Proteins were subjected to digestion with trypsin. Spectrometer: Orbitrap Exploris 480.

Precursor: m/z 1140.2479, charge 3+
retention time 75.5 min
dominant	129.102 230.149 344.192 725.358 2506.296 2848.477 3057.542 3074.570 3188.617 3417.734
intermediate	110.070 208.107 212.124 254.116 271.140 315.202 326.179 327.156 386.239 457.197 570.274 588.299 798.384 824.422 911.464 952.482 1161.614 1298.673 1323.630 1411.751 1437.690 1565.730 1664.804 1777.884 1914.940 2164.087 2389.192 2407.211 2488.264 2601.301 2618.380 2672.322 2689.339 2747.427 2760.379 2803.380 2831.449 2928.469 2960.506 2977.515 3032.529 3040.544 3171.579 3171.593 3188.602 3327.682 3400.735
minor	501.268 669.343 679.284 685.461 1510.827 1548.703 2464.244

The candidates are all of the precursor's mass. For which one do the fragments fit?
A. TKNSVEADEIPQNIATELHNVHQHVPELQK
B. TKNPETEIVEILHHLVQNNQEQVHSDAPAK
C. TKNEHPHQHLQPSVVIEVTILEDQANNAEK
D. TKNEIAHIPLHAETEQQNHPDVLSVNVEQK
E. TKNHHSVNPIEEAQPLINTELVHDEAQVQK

Answer: B (TKNPETEIVEILHHLVQNNQEQVHSDAPAK). Matches (b and y ions) = 4 for A, 17 for B, 2 for C, 2 for D and 2 for E.

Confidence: 0.99
Peak annotations: imm H (110.070) | y1-H2O (129.102) | b4-H2O++ (212.124) | b2 (230.149) | y3 (315.202) | b3-H2O (326.179) | b3 (344.192) | y4 (386.239) | y5 (501.268) | PETEI internal (570.274) | y6 (588.299) | PETEIV internal (669.343) | y7 (725.358) | y8 (824.422) | y9 (952.482) | y12 (1323.630) | y14-NH3 (1548.703) | y14 (1565.730) | y15 (1664.804) | y16 (1777.884) | y17 (1914.940) | y21-H2O (2389.192) | y21 (2407.211) | y22-H2O (2488.264) | y22 (2506.296) | b24 (2831.449) | y26-H2O (2960.506) | y27-H2O (3057.542) | y28-H2O (3171.579)